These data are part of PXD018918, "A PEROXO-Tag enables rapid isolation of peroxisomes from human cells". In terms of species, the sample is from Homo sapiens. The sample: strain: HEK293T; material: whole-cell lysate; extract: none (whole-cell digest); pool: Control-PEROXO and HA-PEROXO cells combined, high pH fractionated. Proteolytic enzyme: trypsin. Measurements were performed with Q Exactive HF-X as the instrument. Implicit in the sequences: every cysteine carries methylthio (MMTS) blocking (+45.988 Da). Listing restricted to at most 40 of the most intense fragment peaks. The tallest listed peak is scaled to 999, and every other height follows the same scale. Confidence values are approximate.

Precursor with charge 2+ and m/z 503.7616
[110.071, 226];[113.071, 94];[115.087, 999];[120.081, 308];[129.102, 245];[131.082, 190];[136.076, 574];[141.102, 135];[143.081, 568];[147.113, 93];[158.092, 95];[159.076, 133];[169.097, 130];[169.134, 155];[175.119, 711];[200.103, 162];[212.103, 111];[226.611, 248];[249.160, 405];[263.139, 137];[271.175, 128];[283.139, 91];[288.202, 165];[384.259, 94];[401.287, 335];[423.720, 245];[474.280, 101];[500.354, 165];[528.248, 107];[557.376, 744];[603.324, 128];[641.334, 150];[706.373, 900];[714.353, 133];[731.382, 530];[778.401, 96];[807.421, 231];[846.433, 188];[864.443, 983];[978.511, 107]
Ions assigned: 115.087 (a2) | 131.082 (internal-GT-CO) | 143.081 (b2) | 158.092 (y1-NH3) | 159.076 (internal-GT) | 175.119 (y1) | 200.103 (b3) | 271.175 (y2-NH3) | 283.139 (b4-H2O) | 288.202 (y2) | 384.259 (y3-NH3) | 401.287 (y3) | 423.720 (y8-H2O^2) | 500.354 (y4) | 557.376 (y5) | 706.373 (y6) | 807.421 (y7) | 846.433 (y8-H2O) | 864.443 (y8)
Possible identities:
* AAGTCGVLLR | 99%
PTMs: only the fixed ones | Backbone bonds with an ion: 8 of 9 | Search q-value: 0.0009 | Observed mass: 1005.509 Da | Order taken from the database: none